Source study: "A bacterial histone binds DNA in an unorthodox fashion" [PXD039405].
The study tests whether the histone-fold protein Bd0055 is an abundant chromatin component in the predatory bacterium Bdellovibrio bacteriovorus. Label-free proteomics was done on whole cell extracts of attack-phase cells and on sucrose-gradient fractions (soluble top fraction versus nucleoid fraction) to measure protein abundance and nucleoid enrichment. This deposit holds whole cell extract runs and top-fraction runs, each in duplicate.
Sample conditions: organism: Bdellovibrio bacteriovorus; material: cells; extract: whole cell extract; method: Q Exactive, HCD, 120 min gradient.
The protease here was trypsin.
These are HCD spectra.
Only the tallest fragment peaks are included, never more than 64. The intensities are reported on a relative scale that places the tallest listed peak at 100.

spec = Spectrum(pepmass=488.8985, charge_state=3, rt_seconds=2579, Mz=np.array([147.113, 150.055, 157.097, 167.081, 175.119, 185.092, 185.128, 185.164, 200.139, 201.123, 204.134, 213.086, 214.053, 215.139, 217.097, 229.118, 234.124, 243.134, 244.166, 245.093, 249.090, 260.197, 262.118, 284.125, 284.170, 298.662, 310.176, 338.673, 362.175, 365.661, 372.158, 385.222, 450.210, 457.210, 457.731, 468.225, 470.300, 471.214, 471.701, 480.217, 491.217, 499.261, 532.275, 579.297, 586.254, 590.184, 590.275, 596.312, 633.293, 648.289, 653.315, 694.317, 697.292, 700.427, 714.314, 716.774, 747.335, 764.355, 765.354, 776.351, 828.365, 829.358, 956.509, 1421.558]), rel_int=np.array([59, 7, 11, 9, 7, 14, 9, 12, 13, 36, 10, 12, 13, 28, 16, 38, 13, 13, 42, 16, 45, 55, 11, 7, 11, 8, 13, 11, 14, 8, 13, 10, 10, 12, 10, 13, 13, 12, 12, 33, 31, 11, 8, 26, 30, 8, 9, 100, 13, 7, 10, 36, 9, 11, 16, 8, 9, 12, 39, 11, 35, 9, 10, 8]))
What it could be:
#1 TM[Oxidation]IEYSQPNTHK (very strong, 99%)
Modified residues: oxidation on M2
Chemical formula: C62H97N17O22S
Error: +1.5 ppm
Intensity explained: 29%
Cleavages seen: 8 of 11
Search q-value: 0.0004
Observed mass: 1463.674 Da
Order taken from the database: T1-M2, Y5-Q7
Marked peaks:
mz,ion
147.113,y1
284.170,y2
385.222,y3
499.261,y4
596.312,y5
298.662,y5 2+
249.090,b2
362.175,b3
491.217,b4
579.297,y5-NH3
185.092,b2-CH4SO
450.210,internal PNTH